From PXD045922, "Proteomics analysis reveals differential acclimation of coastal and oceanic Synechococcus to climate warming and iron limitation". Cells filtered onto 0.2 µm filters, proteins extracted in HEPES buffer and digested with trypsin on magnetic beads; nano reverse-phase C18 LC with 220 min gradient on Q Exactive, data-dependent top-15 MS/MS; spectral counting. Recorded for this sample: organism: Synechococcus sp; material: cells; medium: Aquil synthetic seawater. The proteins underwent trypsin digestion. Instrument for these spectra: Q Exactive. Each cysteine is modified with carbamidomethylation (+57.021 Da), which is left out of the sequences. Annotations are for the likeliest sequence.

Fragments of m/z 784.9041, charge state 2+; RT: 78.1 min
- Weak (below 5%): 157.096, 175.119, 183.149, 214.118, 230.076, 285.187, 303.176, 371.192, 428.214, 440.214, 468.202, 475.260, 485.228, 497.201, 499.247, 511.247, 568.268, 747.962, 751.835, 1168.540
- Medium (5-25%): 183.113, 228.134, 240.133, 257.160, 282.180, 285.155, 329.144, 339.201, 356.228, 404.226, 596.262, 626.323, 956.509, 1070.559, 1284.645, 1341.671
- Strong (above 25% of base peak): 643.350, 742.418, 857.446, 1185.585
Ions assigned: [(175.119, "y(1) +R"), (303.176, "y(2) +Q"), (404.226, "y(3) +T"), (475.260, "y(4) +A"), (643.350, "y(6) +PA"), (742.418, "y(7) +V"), (857.446, "y(8) +D"), (956.509, "y(9) +V"), (1070.559, "y(10) +N"), (1185.585, "y(11) +D"), (1284.645, "y(12) +V"), (1341.671, "y(13) +G"), (228.134, "b(3) +AGV"), (285.155, "b(4) +G"), (499.247, "b(6) +VD"), (626.323, "y(6)-NH3"), (1168.540, "y(11)-NH3"), (596.262, "b(7)-NH3"), (257.160, "a(4)"), (157.096, "GV internal"), (214.118, "NV internal"), (230.076, "DN internal"), (240.133, "PAA internal"), (329.144, "VDN internal"), (339.201, "VPAA internal"), (371.192, "VGVD internal"), (428.214, "VDNV internal")]
What it could be:
#1 AGVGVDNVDVPAATQR [confident, 99%]
Mods: none
Monoisotopic mass: 1567.7954 Da
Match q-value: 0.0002
Neutral mass: 1567.794 Da